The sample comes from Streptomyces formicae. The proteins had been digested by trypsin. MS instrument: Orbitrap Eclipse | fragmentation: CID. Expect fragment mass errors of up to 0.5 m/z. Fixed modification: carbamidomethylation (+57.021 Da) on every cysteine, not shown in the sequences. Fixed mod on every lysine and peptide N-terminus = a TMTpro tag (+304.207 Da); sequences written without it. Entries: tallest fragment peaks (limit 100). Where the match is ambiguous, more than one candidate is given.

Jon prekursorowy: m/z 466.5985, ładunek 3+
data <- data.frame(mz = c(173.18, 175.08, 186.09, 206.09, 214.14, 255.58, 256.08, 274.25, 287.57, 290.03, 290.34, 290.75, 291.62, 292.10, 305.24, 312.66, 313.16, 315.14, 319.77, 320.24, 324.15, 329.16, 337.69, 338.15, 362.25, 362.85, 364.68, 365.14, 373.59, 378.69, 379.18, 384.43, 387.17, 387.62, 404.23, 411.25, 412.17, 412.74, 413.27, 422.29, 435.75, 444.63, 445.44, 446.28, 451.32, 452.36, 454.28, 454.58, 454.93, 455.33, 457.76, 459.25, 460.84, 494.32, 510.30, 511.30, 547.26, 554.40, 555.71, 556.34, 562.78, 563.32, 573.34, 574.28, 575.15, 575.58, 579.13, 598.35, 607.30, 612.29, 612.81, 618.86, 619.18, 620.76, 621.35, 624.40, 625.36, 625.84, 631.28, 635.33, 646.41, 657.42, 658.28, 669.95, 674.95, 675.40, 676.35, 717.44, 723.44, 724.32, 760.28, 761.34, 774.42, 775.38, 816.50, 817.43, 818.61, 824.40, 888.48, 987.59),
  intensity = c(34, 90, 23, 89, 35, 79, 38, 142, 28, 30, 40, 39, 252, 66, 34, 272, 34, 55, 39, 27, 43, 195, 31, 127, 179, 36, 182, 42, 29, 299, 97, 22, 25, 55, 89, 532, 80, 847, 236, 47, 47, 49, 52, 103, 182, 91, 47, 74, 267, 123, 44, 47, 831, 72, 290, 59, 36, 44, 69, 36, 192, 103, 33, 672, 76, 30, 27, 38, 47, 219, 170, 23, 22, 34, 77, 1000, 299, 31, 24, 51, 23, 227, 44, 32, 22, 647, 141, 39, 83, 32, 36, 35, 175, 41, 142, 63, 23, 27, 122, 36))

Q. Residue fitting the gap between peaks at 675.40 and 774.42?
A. Delta = 99.02; match: valine (V) (residue mass 99.07).

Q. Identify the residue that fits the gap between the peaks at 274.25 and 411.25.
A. Measured gap 137.00 versus residue mass 137.06: a match to histidine (H).

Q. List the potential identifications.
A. PGDTVNVHVR - 0.99

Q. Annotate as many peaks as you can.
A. 175.08 y1; 206.09 y3²⁺; 274.25 y2; 312.66 y5²⁺; 362.25 y6²⁺; 378.69 b5-H2O²⁺; 411.25 y3; 412.17 y3 13C; 412.74 y7²⁺; 459.25 b2; 460.84 p-H2O³⁺; 510.30 y4; 511.30 y4 13C; 556.34 b3-H2O; 562.78 b8²⁺; 574.28 b3; 575.15 b3 13C; 612.29 b9²⁺; 624.40 y5; 625.36 y5 13C; 657.42 b4-H2O; 658.28 b4-H2O 13C; 675.40 b4; 676.35 b4 13C; 723.44 y6; 724.32 y6 13C; 774.42 b5; 775.38 b5 13C; 824.40 y7; 888.48 b6; 987.59 b7

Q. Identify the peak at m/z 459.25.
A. The annotation at m/z 459.25 is b2, which stands for the first 2 residues (PG), charge 1+.

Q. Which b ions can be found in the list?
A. b2, b3, b4, b5, b6, b7, b8 and b9.